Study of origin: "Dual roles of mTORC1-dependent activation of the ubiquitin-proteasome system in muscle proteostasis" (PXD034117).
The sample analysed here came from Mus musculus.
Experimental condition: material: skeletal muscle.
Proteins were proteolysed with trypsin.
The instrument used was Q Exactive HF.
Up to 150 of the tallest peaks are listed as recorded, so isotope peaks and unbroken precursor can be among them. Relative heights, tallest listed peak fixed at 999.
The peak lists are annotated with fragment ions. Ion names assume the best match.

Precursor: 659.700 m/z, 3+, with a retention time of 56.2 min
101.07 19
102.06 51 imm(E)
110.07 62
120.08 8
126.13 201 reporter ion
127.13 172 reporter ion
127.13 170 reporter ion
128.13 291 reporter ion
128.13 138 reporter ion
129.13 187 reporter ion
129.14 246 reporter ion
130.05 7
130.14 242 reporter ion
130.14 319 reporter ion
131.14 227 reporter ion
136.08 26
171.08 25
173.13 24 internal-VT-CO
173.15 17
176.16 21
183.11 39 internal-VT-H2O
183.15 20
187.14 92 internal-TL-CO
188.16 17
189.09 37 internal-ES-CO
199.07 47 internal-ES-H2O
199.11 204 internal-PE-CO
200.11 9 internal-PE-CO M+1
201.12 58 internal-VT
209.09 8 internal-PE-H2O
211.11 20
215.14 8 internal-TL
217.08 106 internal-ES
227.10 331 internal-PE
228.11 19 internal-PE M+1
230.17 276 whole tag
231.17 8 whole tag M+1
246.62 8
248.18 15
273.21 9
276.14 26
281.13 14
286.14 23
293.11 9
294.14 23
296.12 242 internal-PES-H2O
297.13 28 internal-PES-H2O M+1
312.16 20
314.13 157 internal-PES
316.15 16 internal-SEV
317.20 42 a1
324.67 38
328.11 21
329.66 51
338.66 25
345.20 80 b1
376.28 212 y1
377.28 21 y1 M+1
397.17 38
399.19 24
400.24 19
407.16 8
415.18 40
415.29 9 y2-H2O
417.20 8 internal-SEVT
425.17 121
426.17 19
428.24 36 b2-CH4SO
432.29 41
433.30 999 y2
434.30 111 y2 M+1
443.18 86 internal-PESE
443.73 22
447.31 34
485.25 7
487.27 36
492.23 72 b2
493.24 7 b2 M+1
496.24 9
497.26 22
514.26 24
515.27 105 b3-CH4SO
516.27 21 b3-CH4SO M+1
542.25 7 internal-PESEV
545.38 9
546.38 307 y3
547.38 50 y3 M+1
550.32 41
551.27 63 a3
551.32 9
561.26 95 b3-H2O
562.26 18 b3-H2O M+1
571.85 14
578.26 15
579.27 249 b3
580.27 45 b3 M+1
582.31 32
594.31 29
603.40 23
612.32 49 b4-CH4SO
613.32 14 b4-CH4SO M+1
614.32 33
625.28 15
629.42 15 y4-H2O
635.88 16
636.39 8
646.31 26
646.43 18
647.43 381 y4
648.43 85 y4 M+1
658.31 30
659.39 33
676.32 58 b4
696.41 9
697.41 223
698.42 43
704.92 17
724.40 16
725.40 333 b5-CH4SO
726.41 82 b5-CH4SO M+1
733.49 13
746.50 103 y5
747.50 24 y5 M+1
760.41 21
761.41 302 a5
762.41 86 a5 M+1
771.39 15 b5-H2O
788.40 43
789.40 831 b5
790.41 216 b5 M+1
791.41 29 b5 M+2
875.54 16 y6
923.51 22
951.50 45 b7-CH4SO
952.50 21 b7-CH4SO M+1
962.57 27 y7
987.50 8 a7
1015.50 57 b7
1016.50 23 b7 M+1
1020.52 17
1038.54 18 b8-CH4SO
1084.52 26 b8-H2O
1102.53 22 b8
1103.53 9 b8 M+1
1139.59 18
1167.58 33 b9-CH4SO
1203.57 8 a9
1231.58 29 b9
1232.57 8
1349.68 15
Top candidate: (+229.16)-DM(+15.99)SPLPESEVTLGK(+229.16) 0.90
Elemental formula: C80[13C]8H147N17[15N]2O29S; Monoisotopic mass: 1976.0542 Da; Protein match: Microtubule-associated protein 4 (Map4, P27546); Protein's organism: Mus musculus; Residues whose order the peaks leave open: P6-E7